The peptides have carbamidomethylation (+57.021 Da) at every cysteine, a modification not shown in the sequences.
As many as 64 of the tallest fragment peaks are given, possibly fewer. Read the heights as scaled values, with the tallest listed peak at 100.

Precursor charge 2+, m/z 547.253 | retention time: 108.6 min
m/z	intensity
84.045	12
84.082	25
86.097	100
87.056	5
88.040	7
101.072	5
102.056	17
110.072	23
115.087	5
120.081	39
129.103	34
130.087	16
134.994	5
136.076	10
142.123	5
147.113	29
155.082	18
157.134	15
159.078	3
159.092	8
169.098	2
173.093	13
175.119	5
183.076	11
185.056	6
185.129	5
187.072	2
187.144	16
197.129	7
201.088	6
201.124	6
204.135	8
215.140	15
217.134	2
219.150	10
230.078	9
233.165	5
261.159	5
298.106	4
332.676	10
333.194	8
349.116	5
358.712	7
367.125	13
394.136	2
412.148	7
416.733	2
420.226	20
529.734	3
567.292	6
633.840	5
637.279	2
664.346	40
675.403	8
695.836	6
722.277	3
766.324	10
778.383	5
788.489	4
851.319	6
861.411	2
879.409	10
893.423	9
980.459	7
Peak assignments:
84.05  imm E-H2O
84.08  imm K-NH3
87.06  imm N
88.04  imm D
102.06  a1
120.08  imm F
129.10  y1-H2O
130.09  y1-NH3
147.11  y1
159.09  imm W
173.09  a2
183.08  b2-H2O
201.09  b2
298.11  b3-H2O
332.68  y5++
333.19  y2
412.15  b4-H2O
420.23  y3
567.29  y4
664.35  y5
778.38  y6
893.42  y7
Best candidate: EADNPFSWK 99%
Modifications: none | Molecular formula: C50H68N12O16 | Backbone bonds with an ion: 7 of 8 | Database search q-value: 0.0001 | Source protein: Solute carrier family 12 member 7 (Slc12a7, Q9WVL3) | Measured neutral mass: 1092.491 Da

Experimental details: Taxonomy: Mus musculus. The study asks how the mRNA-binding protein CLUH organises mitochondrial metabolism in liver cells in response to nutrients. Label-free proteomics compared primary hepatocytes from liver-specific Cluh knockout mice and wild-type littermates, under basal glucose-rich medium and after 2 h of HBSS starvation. The sample: material: primary hepatocytes; genotype: liver-specific Cluh knockout. Protease for the digest: trypsin. Measured on Q Exactive (HCD).